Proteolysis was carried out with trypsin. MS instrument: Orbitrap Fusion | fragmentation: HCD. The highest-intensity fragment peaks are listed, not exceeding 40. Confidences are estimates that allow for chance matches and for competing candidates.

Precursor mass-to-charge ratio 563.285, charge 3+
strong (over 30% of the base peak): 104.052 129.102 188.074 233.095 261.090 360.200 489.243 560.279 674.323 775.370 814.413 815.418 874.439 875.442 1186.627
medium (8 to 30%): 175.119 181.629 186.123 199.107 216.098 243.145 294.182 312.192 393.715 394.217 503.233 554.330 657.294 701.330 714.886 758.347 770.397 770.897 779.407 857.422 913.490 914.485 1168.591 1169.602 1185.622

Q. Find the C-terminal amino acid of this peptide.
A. Arginine [R].

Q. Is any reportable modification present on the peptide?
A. Negative.

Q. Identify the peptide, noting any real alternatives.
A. MEGGKPTIVTNAEGQR
Estimated probability: 0.99

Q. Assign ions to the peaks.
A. y1 = 175.119, y3 = 360.200, y4 = 489.243, y5 = 560.279, y6 = 674.323, y7 = 775.370, y8 = 874.439, y11 = 1185.622, b2 = 261.090, b5 = 503.233, b7 = 701.330, b8 = 814.413, b9 = 913.490, y6-NH3 = 657.294, y7-NH3 = 758.347, y11-NH3 = 1168.591, y15-NH3(2+) = 770.397, a2 = 233.095, int GK = 186.123, int PT = 199.107, int TN = 216.098, int GGK = 243.145, int PTI-H2O = 294.182, int PTI = 312.192, imm M = 104.052, y15-NH3(2+) 13C = 770.897

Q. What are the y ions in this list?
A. y1, y3, y4, y5, y6, y7, y8 and y11.

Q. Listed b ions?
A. b2, b5, b7, b8 and b9.

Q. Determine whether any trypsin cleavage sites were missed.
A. The peptide contains none.

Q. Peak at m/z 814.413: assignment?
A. The m/z 814.413 peak is b8, meaning the first 8 residues (MEGGKPTI), charge 1+.